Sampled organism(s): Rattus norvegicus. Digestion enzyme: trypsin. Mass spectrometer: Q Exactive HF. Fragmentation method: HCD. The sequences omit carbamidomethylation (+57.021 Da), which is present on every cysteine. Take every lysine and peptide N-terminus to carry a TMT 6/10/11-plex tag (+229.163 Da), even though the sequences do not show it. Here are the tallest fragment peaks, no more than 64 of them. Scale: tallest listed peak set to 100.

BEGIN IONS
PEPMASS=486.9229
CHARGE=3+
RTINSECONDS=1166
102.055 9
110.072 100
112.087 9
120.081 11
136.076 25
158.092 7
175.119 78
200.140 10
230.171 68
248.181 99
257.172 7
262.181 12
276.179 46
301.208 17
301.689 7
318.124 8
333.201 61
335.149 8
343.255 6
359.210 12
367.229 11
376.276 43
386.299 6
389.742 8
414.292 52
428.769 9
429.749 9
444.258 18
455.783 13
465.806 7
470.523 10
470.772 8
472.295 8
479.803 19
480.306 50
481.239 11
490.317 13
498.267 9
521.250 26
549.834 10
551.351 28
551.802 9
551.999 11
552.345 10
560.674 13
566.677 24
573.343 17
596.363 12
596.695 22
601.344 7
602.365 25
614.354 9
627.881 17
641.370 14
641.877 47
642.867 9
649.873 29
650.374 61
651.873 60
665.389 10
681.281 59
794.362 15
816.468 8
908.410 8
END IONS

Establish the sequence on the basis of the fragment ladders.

Precursor (3+) at m/z 486.9229: neutral mass 1457.747 Da.

y series (read from the C-terminus; start 19.018, water plus a proton):
y1 175.119: +156.101 = R
y2 335.149: +160.030 = C(+57.02)
y4 521.250: +186.101 = maybe S + V; order not shown
y5 681.281: +160.031 = C(+57.02)
y6 794.362: +113.081 = L/I
y7 908.410: +114.048 = N
Subtract the last y ion from the whole peptide (MH+): 550.34 = a stretch that the mass alone does not identify

We read the b series from the N-terminus, starting from a proton (1.007):
b1 301.208: +300.201 = A with the terminal +229.16
b2 414.292: +113.084 = L/I
b3 551.351: +137.059 = H
b4 665.389: +114.038 = N

Partial sequence: ALHNLC<186.101>CR. Leu and Ile weigh the same, so both are written L.

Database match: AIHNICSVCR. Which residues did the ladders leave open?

- SV: calculated 186.100, observed 186.101
Peptide mass: 1457.743 Da (calculated).

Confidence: 99%
Explained peaks:
y1+	175.119
y2+	335.149
y4+	521.250
y5+	681.281
y6+	794.362
y7+	908.410
b1+	301.208
b2+	414.292
b3+	551.351
b3++	276.179
b4+	665.389
b4++	333.201
b5++	389.742
y1-NH3+	158.092
y2-NH3+	318.124
a2+	386.299
imm(H)	110.072
imm(R-NH3)	112.087
whole tag	230.171